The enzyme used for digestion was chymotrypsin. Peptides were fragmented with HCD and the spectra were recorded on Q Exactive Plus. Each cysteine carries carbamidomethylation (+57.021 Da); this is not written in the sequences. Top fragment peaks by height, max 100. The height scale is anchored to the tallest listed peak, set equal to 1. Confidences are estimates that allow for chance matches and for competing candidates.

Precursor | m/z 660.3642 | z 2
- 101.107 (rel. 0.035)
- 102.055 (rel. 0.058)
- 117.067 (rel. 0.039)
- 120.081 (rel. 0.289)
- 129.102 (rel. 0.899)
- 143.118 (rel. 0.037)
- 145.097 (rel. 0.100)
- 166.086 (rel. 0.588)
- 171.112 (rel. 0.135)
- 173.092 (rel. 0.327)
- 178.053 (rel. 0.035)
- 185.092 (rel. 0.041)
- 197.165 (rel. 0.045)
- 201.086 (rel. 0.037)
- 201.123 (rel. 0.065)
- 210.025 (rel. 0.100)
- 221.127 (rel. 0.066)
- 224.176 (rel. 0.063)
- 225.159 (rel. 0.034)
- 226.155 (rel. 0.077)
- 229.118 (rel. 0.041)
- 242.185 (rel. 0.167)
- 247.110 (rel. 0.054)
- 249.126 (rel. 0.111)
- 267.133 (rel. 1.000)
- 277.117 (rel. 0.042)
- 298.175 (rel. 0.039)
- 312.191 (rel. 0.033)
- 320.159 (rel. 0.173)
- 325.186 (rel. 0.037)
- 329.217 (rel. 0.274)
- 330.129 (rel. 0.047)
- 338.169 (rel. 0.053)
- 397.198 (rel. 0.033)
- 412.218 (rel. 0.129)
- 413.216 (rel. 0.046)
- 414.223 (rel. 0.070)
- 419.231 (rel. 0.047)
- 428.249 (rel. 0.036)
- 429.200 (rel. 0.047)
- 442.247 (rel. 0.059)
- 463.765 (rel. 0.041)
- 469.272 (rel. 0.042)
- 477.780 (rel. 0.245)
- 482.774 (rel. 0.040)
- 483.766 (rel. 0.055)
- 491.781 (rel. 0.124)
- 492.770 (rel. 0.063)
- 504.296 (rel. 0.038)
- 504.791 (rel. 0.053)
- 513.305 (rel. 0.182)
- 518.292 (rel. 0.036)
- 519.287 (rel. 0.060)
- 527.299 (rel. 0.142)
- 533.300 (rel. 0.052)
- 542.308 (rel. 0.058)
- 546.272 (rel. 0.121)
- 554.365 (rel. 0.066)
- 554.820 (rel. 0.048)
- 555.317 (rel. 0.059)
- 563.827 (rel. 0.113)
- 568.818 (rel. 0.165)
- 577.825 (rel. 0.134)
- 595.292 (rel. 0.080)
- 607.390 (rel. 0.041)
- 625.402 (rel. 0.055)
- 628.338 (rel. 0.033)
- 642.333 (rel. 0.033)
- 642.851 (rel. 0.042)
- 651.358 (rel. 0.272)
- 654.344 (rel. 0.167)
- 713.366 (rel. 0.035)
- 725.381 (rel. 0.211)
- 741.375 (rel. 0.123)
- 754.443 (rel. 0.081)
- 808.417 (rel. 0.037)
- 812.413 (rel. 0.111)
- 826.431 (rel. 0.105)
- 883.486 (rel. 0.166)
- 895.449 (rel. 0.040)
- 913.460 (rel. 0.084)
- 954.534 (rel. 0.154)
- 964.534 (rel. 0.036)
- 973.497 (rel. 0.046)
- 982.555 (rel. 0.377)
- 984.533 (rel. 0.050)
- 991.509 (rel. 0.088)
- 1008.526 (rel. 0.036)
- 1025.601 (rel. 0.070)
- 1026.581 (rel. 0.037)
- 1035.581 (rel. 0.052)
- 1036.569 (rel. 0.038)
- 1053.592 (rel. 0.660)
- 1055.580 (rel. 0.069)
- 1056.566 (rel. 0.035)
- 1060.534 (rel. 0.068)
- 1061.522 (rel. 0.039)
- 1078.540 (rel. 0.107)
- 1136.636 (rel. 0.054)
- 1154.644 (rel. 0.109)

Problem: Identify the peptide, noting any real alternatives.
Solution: KLSPKAEEVATF
Conf.: 99%

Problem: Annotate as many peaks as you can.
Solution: 101.107 (a1), 102.055 (imm(E)), 120.081 (imm(F)), 143.118 (internal-VA-CO), 145.097 (internal-AT-CO), 166.086 (y1), 171.112 (internal-VA), 173.092 (internal-AT), 185.092 (internal-SP), 201.086 (internal-AE), 201.123 (internal-LS), 224.176 (b2-H2O), 225.159 (b2-NH3), 226.155 (internal-PK), 229.118 (internal-EV), 242.185 (b2), 249.126 (y2-H2O), 267.133 (y2), 298.175 (internal-LSP), 312.191 (b3-NH3), 320.159 (y3-H2O), 329.217 (b3), 330.129 (internal-AEE), 338.169 (y3), 419.231 (y4-H2O), 429.200 (internal-AEEV), 442.247 (b8^2+), 482.774 (b9-H2O^2+), 491.781 (b9^2+), 518.292 (b10-H2O^2+), 527.299 (b10^2+), 554.365 (b5), 568.818 (b11-H2O^2+), 577.825 (b11^2+), 607.390 (b6-H2O), 625.402 (b6), 651.358 (precursor-H2O^2+), 654.344 (internal-PKAEEV), 754.443 (b7), 883.486 (b8), 973.497 (y9-H2O), 982.555 (b9), 991.509 (y9), 1025.601 (a10), 1035.581 (b10-H2O), 1036.569 (b10-NH3), 1053.592 (b10), 1060.534 (y10-H2O), 1061.522 (y10-NH3), 1078.540 (y10), 1136.636 (b11-H2O), 1154.644 (b11)

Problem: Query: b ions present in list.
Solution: b2, b3, b5, b6, b7, b8, b9, b10 and b11.